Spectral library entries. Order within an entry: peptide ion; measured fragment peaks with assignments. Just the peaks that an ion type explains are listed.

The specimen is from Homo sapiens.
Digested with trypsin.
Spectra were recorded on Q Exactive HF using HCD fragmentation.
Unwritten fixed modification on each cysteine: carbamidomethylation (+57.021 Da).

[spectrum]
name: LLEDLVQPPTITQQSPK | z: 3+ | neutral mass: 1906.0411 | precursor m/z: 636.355
mass/charge	norm. int.	label
101.071	0.255	imm(Q)
129.102	0.156	y1-H2O
130.086	0.059	y1-NH3
147.113	0.146	y1
171.113	0.058	internal PT-CO
181.097	0.057	internal PT-H2O
185.164	0.063	internal LV-CO
187.144	0.878	internal TI-CO
199.108	0.066	internal PT
199.180	0.413	a2
201.123	0.081	internal DL-CO
213.159	0.067	internal LV
215.139	0.341	internal TI
227.175	0.248	b2
228.134	0.077	internal VQ
229.117	0.103	internal DL
243.134	0.057	internal LE
244.166	0.166	y2
245.076	0.094	internal ED
296.160	0.069	internal PPT
328.187	0.071	internal DLV
331.197	0.168	y3
358.161	0.315	internal LED
409.244	0.061	internal PPTI
457.228	0.083	internal EDLV
471.245	0.259	b4
500.277	0.180	y9++
539.796	0.137	y10-H2O++
548.803	1.000	y10++
556.334	0.130	a5
584.330	0.199	b5
587.314	0.060	y5
688.363	0.271	y6
885.469	0.081	y8-NH3
902.493	0.154	y8
999.545	0.366	y9
1078.585	0.126	y10-H2O
1096.597	0.475	y10
Match confidence: near certain, 99%